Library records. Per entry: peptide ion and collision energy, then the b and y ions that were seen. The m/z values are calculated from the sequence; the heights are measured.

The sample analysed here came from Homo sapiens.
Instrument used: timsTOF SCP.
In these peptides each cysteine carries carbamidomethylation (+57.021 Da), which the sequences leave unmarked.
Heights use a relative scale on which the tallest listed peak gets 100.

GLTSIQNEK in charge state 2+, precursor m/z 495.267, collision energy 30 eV
390.198 45 y3
472.277 82 b5
518.257 100 y4
631.341 54 y5
714.378 78 b7
718.373 73 y6
819.421 95 y7

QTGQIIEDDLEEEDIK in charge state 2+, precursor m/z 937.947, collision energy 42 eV
230.114 64 b2
287.135 40 b3
375.224 64 y3
415.194 100 b4
504.266 38 y4
528.278 77 b5
633.309 53 y5
641.362 36 b6
762.352 50 y6
770.404 40 b7
1105.490 47 y9
1234.532 26 y10
1347.616 72 y11

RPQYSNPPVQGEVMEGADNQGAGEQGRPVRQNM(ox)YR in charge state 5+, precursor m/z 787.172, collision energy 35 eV
273.145 92 b4^2
373.683 63 b6^2
422.209 85 b7^2
470.735 93 b8^2
520.270 77 b9^2
545.283 68 b4
584.299 73 b10^2
612.810 80 b11^2
632.315 43 b5
677.331 47 b12^2
726.865 57 b13^2
746.358 100 b6
1039.532 42 b9
1475.678 6 b28^2

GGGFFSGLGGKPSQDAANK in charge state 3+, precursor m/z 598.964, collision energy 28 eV
319.140 23 b4
403.230 17 y4
415.704 30 y8^2
466.208 23 b5
479.751 28 y9^2
508.262 37 y10^2
518.257 28 y5
536.773 32 y11^2
553.241 20 b6
593.315 34 y12^2
610.262 15 b7
621.826 31 y13^2
646.315 26 y6
665.341 100 y14^2
723.346 14 b8
733.348 25 y7
738.876 68 y15^2
812.410 35 y16^2
830.400 36 y8
840.921 53 y17^2
869.431 18 y18^2
958.495 16 y9
965.484 14 b11
1015.517 19 y10
1072.538 14 y11

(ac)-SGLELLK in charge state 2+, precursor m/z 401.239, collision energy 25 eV
260.197 86 y2
300.155 67 b3
373.281 99 y3
429.198 58 b4
502.324 100 y4
542.282 58 b5
615.408 38 y5
672.429 43 y6

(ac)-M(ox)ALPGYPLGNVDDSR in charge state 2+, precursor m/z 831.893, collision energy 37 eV
261.090 69 b2
377.178 98 y3
471.227 100 b4
492.205 62 y4
528.249 100 b5
705.316 86 y6
958.470 75 b9
1171.582 43 b11

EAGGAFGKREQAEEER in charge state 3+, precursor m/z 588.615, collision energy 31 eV
258.108 14 b3
304.162 41 y2
315.130 20 b4
381.175 17 y6^2
386.167 15 b5
433.204 31 y3
437.730 24 b9^2
523.747 31 y8^2
562.247 7 y4
566.281 9 b11^2
587.794 53 y9^2
590.257 10 b7
616.305 100 y10^2
633.284 15 y5
666.321 14 b13^2
689.839 71 y11^2
725.358 41 y12^2
730.842 11 b14^2
753.868 20 y13^2
761.342 16 y6
782.379 96 y14^2
817.898 11 y15^2
874.453 13 b9
890.385 9 y7

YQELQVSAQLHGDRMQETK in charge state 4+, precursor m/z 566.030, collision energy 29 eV
292.129 45 b2
421.172 50 b3
505.262 18 y4
534.256 96 b4
551.259 95 y9^2
607.801 54 y10^2
636.302 54 y5
649.330 11 b11^2
662.314 56 b5
671.830 69 y11^2
707.349 100 y12^2
750.865 83 y13^2
800.399 61 y14^2
848.415 36 b7
864.428 53 y15^2
907.430 27 y7
964.452 53 y8
1101.511 33 y9
1214.595 28 y10